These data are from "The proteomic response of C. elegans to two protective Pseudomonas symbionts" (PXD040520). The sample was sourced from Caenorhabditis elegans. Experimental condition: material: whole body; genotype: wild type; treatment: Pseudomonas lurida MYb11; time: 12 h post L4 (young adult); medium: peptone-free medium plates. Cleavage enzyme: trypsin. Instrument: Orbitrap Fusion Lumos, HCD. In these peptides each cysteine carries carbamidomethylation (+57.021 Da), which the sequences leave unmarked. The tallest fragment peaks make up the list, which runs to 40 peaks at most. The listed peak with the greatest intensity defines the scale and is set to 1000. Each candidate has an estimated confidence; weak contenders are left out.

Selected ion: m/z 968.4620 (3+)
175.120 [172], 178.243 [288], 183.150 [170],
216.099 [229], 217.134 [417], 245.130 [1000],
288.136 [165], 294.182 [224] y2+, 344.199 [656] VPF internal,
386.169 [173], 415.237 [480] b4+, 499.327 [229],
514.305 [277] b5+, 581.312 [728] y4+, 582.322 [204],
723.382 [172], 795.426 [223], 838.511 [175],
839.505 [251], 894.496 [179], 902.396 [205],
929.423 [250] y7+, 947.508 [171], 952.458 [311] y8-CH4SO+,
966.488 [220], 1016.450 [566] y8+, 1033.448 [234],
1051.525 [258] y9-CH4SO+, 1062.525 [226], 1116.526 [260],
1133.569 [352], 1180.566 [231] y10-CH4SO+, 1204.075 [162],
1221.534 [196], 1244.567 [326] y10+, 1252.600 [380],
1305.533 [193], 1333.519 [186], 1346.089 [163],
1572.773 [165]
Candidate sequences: {"AVPFVPISGFNGDNMLEVSSNM[Oxidation]PW[Trp->Kynurenin]FK": "40%"}
Observed mass: 2902.364 Da